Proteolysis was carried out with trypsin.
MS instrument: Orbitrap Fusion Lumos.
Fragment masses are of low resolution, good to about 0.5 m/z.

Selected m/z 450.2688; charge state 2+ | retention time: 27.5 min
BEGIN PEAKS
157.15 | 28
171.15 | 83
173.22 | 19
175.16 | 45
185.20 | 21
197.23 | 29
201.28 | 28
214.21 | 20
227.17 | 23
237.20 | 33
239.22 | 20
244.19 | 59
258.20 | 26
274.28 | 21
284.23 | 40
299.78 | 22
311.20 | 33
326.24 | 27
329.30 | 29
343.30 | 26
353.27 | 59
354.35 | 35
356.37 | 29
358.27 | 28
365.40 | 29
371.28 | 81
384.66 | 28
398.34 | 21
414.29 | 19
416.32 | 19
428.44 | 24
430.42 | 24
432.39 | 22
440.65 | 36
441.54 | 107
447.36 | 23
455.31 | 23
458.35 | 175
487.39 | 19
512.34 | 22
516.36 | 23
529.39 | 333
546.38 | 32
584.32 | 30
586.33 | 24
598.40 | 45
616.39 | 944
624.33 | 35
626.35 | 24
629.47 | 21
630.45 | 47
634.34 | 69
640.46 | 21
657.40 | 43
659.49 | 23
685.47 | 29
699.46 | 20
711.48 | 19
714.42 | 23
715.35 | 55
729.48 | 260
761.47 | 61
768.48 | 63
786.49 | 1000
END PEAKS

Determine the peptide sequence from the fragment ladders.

The precursor, m/z 450.2688 with charge state 2+, has neutral mass 898.523 Da.

y ladder from the C-terminus, baseline water + proton = 19.018:
y1 175.16: +156.14 = R
y2 274.28: +99.12 = V
y4 458.35: +184.07 = a gap consistent with A + L/I, or P + S
y5 529.39: +71.04 = A
y6 616.39: +87.00 = S
y7 729.48: +113.09 = L/I
y8 786.49: +57.01 = G
Difference between MH+ and the last y ion: 113.04 = L/I

b series (read from the N-terminus; start 1.007, a proton):
b2 171.15: +170.14 = a gap consistent with A + V, or G + L/I
b3 284.23: +113.08 = L/I
b(n) 626.35: +342.12 = a gap consistent with R + W
Remaining mass between the last b ion and MH+ - H2O: 255.17 = a gap consistent with R + V

These singly charged ions give only part of the sequence: LGLSA<gap 184.07>VR. Each L may be isoleucine.

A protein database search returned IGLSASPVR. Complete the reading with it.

184.07 = SP (calculated 184.085)
The peptide's calculated mass is 898.524 Da.

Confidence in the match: 99%
Annotated peaks: y1 at 175.16; y2 at 274.28; y4 at 458.35; y5 at 529.39; y6 at 616.39; y7 at 729.48; y8 at 786.49; b2 at 171.15; b3 at 284.23; b7 at 626.35; y1-H2O at 157.15; y7-H2O at 711.48; y8-H2O at 768.48; a4 at 343.30; y3 or b4 at 371.28; precursor-H2O^2+ at 441.54